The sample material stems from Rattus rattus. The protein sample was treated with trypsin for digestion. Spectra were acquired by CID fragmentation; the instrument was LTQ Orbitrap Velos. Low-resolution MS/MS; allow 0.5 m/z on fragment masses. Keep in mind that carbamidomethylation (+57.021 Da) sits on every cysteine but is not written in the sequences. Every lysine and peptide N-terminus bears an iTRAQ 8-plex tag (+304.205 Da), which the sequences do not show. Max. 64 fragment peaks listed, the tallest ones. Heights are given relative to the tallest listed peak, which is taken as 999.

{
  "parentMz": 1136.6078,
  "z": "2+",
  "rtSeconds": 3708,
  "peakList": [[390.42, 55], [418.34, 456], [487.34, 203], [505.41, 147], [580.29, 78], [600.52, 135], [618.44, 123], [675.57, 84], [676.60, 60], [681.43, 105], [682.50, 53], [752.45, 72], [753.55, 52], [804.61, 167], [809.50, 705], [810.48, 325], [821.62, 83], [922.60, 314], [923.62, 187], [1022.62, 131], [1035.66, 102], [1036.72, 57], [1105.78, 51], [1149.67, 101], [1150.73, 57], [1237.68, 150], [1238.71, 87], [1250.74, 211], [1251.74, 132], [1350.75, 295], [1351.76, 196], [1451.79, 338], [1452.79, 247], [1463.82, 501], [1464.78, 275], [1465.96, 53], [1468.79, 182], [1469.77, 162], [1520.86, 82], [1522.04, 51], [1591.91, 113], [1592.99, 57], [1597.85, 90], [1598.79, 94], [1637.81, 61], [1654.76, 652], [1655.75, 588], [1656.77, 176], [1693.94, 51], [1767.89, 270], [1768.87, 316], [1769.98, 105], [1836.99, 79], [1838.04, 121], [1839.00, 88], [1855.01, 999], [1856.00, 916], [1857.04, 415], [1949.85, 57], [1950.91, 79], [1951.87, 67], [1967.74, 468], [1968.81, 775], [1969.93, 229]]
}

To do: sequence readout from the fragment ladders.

The 2+ precursor at m/z 1136.6078 corresponds to a neutral mass of 2271.201 Da.

Beginning at water plus a proton (19.018), read the y ions from the C-terminus:
y 580.29: +561.27 = tentatively E + K(+304.21), order unknown
y 681.43: +101.14 = T
y 752.45: +71.02 = A
y 809.50: +57.05 = G
y 922.60: +113.10 = L/I
y 1035.66: +113.06 = L/I
y 1149.67: +114.01 = N
y 1250.74: +101.07 = T
y 1468.79: +218.05 = tentatively A + F, or A + M(+15.99), or M + S, order unknown
y 1597.85: +129.06 = E
y 1654.76: +56.91 = G
y 1767.89: +113.13 = L/I
y 1855.01: +87.12 = S
Step from the final y ion to the whole peptide (MH+): 417.20 = L/I with the terminal +304.21

The b-ion series, read from the N-terminus, with a start of 1.007 (one proton):
b1 418.34: +417.33 = L/I with the terminal +304.21
b2 505.41: +87.07 = S
b3 618.44: +113.03 = L/I
b4 675.57: +57.13 = G
b5 804.61: +129.04 = E
b 1022.62: +218.01 = tentatively A + F, or A + M(+15.99), or M + S, order unknown
b 1237.68: +215.06 = tentatively N + T, or Q + S, order unknown
b 1350.75: +113.07 = L/I
b 1463.82: +113.07 = L/I
b 1520.86: +57.04 = G
b 1591.91: +71.05 = A

The steps fix LSLGE[gap 218.01]TNLLGAT[gap 561.27], where a mass stands for residues that they leave open. L = Leu or Ile.

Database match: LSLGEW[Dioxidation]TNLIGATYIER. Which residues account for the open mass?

W[Dioxidation] accounts for the 218.01 gap (calc. 218.069).
YIER accounts for the 561.27 gap (calc. 561.291).
Peptide mass: 2271.205 Da (calculated).

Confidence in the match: good
Labelled peaks: 390.42 [a(1)], 418.34 [b(1)], 487.34 [b(2)-H2O], 505.41 [b(2)], 580.29 [y(4)], 600.52 [b(3)-H2O], 618.44 [b(3)], 675.57 [b(4)], 681.43 [y(5)], 682.50 [y(5) M+1], 752.45 [y(6)], 804.61 [b(5)], 809.50 [y(7)], 810.48 [y(7) M+1], 922.60 [y(8)], 923.62 [y(8) M+1], 1022.62 [b(6)], 1035.66 [y(9)], 1036.72 [y(9) M+1], 1105.78 [b(7)-H2O], 1149.67 [y(10)], 1150.73 [y(10) M+1], 1237.68 [b(8)], 1238.71 [b(8) M+1], 1250.74 [y(11)], 1251.74 [y(11) M+1], 1350.75 [b(9)], 1351.76 [b(9) M+1], 1451.79 [y(12)-NH3], 1452.79 [y(12)-NH3 M+1], 1463.82 [b(10)], 1464.78 [b(10) M+1], 1468.79 [y(12)], 1469.77 [y(12) M+1], 1520.86 [b(11)], 1522.04 [b(11) M+1], 1591.91 [b(12)], 1592.99 [b(12) M+1], 1597.85 [y(13)], 1598.79 [y(13) M+1], 1637.81 [y(14)-NH3], 1654.76 [y(14)], 1655.75 [y(14) M+1], 1767.89 [y(15)], 1768.87 [y(15) M+1], 1836.99 [y(16)-H2O], 1838.04 [b(14)-H2O], 1855.01 [y(16)]